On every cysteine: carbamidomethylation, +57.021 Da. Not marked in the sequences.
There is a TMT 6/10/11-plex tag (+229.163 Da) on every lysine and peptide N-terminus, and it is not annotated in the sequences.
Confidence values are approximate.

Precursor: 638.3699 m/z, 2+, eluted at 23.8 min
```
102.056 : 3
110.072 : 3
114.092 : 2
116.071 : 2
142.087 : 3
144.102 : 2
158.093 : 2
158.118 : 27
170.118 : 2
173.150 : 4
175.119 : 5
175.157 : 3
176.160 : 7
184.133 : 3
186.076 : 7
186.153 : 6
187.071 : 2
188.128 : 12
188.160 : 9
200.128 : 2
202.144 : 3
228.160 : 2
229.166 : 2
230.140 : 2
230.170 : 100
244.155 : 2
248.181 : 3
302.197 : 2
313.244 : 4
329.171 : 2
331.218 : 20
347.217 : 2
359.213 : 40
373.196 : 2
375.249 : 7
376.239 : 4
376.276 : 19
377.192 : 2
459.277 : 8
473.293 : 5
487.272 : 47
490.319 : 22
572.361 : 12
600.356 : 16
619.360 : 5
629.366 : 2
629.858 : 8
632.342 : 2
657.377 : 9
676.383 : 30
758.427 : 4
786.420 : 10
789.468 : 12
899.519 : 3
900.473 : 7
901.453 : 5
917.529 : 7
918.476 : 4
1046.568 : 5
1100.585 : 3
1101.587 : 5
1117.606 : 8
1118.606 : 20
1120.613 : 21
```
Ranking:
#1 EQIGENK	firm, 99%
PTMs: only the fixed ones | Elemental formula: C49[13C]8H96N12[15N]2O18 | Theoretical neutral mass: 1274.7236 Da | Mass error: +1.3 ppm | Matched intensity: 64% | Bond coverage: 6 of 6 | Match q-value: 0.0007 | Measured neutral mass: 1274.725 Da
Fragment annotation: 230.17 is tag ion, 487.27 is b2, 359.21 is b1, 676.38 is y4, 490.32 is y2, 331.22 is a1, 376.28 is y1, 600.36 is b3, 789.47 is y5, 572.36 is a3, 786.42 is b5, 657.38 is b4, 459.28 is a2, 629.86 is p-NH3++, 917.53 is y6, 619.36 is y3, 473.29 is y2-NH3, 758.43 is a5, 899.52 is y6-H2O, 102.06 is immonium E, 629.37 is p-H2O++, 187.07 is internal GE

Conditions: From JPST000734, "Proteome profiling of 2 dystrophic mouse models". This sample is of Mus musculus origin. Sample conditions: strain: C57BL/6 background; material: tibialis anterior muscle; health: mixed: healthy and Duchenne muscular dystrophy models; time: 16 weeks of age; multiplexed genotypes: wild type, mdx, mdx52 (3 mice each); fraction: IEF fraction 47. Digestion: trypsin. These are HCD spectra acquired on Q Exactive.